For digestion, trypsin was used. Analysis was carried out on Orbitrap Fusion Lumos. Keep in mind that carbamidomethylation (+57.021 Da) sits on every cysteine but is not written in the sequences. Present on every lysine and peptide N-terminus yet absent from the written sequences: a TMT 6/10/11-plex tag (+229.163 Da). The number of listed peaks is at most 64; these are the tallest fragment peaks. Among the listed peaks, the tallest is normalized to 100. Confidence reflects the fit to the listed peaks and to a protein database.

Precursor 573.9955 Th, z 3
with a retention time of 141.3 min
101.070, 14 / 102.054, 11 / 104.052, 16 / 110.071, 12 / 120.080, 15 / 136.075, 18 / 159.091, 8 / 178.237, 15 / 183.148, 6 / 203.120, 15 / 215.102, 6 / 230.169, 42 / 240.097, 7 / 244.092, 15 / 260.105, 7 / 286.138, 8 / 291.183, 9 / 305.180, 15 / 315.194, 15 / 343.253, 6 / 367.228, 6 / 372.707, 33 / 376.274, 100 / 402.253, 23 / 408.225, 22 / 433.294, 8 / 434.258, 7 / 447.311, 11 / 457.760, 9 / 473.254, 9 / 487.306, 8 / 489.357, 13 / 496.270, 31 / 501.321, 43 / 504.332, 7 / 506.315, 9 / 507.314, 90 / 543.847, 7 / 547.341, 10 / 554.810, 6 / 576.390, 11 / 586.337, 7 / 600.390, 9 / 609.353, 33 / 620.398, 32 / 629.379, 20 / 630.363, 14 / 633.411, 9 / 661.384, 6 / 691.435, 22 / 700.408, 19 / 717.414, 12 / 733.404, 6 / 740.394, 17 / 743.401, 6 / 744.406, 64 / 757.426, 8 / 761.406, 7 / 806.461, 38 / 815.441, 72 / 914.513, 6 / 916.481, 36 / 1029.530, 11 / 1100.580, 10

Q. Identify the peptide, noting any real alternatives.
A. TAVQDAVDALMK
Confidence: 99%
Other possibilities: nothing close

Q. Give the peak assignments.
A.
ion	m/z
y1+	376.274
y2+	507.314
y3+	620.398
y4+	691.435
y5+	806.461
b2+	402.253
b3+	501.321
b4+	629.379
b5+	744.406
b6+	815.441
b7+	914.513
b8+	1029.530
b9+	1100.580
internal-VD	215.102
internal-QD	244.092
internal-DAV	286.138
immonium Q	101.070
immonium M	104.052
whole tag	230.169

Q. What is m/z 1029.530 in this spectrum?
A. Ion: b8+. m/z: 1029.530. Corresponds to the first 8 residues (TAVQDAVD), charge 1+.